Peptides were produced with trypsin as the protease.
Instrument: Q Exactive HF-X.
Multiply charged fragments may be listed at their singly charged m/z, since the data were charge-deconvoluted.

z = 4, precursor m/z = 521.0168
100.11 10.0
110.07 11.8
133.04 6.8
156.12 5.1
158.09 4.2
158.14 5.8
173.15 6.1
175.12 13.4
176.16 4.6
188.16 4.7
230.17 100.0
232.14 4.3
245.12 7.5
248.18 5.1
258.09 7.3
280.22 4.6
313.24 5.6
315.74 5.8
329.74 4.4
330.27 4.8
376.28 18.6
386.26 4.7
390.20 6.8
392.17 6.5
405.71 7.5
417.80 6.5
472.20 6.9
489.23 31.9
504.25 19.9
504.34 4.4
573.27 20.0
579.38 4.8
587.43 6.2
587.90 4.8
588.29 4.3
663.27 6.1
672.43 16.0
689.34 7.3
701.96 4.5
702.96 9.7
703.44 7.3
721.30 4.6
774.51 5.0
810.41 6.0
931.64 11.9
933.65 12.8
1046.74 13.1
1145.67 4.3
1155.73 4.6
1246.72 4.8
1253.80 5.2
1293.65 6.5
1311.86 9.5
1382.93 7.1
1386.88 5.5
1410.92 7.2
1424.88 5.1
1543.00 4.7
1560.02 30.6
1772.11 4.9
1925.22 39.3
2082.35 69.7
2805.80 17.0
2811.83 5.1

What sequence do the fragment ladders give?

Charge 4+ and m/z 521.0168 put the neutral mass of the precursor at 2080.038 Da.

y ladder (C-terminus first), start = water + proton (19.018):
y1 175.12: +156.10 = R
y2 232.14: +57.02 = G
y3 392.17: +160.03 = C(+57.02)
y4 489.23: +97.06 = P
y5 588.29: +99.06 = V
y6 689.34: +101.05 = T
y8 1145.67: +456.33 = possibly K(+229.16) + V
y9 1246.72: +101.05 = T
Between the last y ion and the whole peptide (MH+): 834.33 = an open gap

b series, read from the N-terminus, beginning at a proton (1.007):
b1 390.20: +389.19 = C(+57.02) with the terminal +229.16
b2 504.25: +114.05 = N
b4 721.30: +217.05 = possibly C(+57.02) + G
b? 1293.65: +572.35 = an open gap

b 721.30 plus y 1246.72 differs from the neutral mass plus two protons by 114.03 = N
b 1293.65 plus y 1145.67 differs from the neutral mass plus two protons by 357.27 = K(+229.16)
b 1293.65 plus y 689.34 differs from the neutral mass plus two protons by 99.06 = V

Putting the steps together: (tmt)-C(cam)N<217.05>NTK(tmt)VTVPC(cam)GR. This is not a full sequence.

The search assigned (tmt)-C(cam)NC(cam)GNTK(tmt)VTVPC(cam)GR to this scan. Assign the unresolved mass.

- C(cam)G: calculated 217.052, observed 217.05
Whole peptide: calculated 2080.038 Da, measured 2080.038.

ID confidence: confident, 99%
Peaks accounted for:
imm. C(cam): 133.04
y1-NH3: 158.09
y1: 175.12
tag ion: 230.17
y2: 232.14
y4++: 245.12
b1: 390.20
y3: 392.17
y4-NH3: 472.20
y4: 489.23
b2: 504.25
y5: 588.29
y6: 689.34
b4: 721.30
y8: 1145.67
y9: 1246.72
b7: 1293.65